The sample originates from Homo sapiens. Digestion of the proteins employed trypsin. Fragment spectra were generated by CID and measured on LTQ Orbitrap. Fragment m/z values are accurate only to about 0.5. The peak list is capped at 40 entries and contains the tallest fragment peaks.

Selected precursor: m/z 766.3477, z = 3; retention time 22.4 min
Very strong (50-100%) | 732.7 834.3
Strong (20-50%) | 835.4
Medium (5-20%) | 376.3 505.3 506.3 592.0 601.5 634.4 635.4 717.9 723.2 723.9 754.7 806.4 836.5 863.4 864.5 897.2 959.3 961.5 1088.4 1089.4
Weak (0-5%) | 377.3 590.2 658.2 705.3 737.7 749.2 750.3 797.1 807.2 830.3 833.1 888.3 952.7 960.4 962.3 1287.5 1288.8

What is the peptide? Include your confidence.
(tmt)-NDMDEPPSGDFGGDEEK(tmt)
Est. probability: 0.99

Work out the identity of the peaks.
ion	m/z
y1+	376.3
y2+	505.3
y3+	634.4
y5+	806.4
y6+	863.4
y9++	592.0
y12++	732.7
b3+	590.2
b4+	705.3
b5+	834.3
b10+	1287.5
b11++	717.9
b16++	961.5
y1+ M+1	377.3
y2+ M+1	506.3
y5+ M+1	807.2
b5+ M+1	835.4
y6+ M+1	864.5

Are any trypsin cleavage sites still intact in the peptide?
None present.

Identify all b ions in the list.
b3, b4, b5, b10, b11 and b16.